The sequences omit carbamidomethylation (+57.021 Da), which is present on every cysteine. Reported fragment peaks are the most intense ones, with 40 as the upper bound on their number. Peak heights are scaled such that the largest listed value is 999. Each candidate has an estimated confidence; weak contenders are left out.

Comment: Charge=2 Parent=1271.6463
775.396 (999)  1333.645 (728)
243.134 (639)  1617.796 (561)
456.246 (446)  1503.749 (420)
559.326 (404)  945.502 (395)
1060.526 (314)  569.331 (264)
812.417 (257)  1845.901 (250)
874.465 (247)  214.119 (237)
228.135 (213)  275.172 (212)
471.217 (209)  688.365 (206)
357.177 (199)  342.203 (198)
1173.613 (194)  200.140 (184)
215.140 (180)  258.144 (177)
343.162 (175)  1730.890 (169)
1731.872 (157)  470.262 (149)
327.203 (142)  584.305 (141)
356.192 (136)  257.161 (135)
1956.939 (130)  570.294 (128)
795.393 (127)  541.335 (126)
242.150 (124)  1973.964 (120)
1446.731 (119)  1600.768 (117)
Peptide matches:
* IEVNLQDINGICLDAVSEGNIQK	99%
PTMs: only the fixed ones
Error: +1.4 ppm
Share of listed intensity explained: 94%
Cleavages seen: 18 of 22
Observed mass: 2541.278 Da
Peak labels:
mz,ion
200.14,int. NL-CO
214.12,int. VN
215.14,a2
228.14,int. NL
242.15,int. LQ
243.13,b2
257.16,y2-H2O
258.14,y2-NH3
275.17,y2
327.20,int. VNL
342.20,b3
343.16,int. EVN
356.19,int. NLQ
357.18,int. LQD
456.25,b4
470.26,int. LQDI
541.34,a5
559.33,y5
569.33,b5
688.37,y6
775.40,y7
795.39,b7-NH3
812.42,b7
874.47,y8
945.50,y9
1060.53,y10
1173.61,y11
1333.65,y12
1446.73,y13
1503.75,y14
1600.77,y15-NH3
1617.80,y15
1730.89,y16
1845.90,y17
1956.94,y18-NH3
1973.96,y18

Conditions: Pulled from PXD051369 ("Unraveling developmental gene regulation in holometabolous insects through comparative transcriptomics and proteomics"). Sample organism: Bombyx mori. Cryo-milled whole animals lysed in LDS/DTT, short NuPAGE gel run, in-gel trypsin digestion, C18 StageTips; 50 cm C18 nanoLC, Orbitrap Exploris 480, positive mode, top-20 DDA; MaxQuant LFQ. Sample conditions: material: whole animal; time: egg, freshly laid (white); stage: egg. Proteins were digested with trypsin. Spectra were acquired by HCD fragmentation; the instrument was Orbitrap Exploris 480.